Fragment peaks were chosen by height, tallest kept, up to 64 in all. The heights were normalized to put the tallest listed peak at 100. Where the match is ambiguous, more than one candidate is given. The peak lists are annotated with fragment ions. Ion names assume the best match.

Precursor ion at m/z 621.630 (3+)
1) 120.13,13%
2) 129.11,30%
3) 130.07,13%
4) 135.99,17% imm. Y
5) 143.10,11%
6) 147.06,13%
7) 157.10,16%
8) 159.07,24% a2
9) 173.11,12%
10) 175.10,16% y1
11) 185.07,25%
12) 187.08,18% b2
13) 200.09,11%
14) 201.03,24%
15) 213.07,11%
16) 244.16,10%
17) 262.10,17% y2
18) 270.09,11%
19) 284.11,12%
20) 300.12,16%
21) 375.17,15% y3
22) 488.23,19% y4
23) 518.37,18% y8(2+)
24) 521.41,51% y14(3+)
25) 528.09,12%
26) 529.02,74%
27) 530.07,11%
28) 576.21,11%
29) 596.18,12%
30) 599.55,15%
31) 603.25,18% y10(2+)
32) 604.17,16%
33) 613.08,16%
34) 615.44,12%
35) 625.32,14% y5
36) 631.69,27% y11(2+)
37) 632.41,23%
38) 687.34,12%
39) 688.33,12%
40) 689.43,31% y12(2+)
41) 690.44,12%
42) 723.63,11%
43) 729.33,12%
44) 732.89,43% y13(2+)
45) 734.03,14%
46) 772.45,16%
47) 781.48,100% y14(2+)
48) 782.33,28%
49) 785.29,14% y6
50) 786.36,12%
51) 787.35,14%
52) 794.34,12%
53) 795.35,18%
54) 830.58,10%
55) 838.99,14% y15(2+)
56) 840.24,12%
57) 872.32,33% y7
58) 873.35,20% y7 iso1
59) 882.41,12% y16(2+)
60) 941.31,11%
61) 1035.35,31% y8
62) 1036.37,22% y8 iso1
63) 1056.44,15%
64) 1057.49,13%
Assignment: VSDPSDGGLYSC(cam)HLISR
Certainty: confident
Close rivals: n/a
Molecular formula: C78H123N23O28S; Calculated monoisotopic mass: 1861.8629 Da; Explained intensity: 46%

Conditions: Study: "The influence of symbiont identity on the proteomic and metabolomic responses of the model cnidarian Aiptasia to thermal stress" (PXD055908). The sample was taken from Exaiptasia diaphana. Sample conditions: material: host tissue fraction (symbionts removed). Enzymatic digestion was performed using trypsin. Recorded with HCD fragmentation (instrument: Orbitrap Fusion Lumos). Fragment m/z values are accurate only to about 0.5.